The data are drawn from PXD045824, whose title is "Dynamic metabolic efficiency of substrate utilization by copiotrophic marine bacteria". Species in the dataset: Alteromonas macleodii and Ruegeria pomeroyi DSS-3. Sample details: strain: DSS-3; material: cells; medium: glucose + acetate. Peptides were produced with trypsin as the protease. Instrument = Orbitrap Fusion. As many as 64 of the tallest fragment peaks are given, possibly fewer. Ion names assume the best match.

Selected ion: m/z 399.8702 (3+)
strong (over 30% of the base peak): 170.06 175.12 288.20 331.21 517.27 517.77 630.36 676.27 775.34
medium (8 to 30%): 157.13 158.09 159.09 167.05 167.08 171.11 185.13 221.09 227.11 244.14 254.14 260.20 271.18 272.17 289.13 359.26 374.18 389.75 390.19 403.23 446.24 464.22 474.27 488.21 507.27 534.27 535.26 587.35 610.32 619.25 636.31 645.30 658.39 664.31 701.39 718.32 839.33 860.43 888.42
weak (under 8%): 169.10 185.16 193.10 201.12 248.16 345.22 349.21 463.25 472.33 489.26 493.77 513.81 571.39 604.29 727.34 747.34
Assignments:
260.20,y2 +IK
359.26,y3 +V
517.77,y9^2
221.09,b2 +YG
839.33,b7
289.13,b5-H2O^2
193.10,a2
Ranked matches: {"YGMSREDVIK": "fairly confident, 90%"}
Calculated monoisotopic mass: 1196.5860 Da
Error: +2.3 ppm
Explained intensity: 8%
Cleavages seen: 4 of 9
Source protein: D-beta-hydroxybutyrate dehydrogenase (bdh-1, Q5LRR0)
Protein positions: 201-210
Species: Ruegeria pomeroyi
Observed mass: 1196.589 Da
Order not fixed by the main ion series: M3-D7, I9-K10
Probable co-eluting peptide: VALADVGR [z=2] - b2 171.11, y1 175.12, y3 331.21, y4 446.24, y5 517.27, y6 630.36, y7 701.39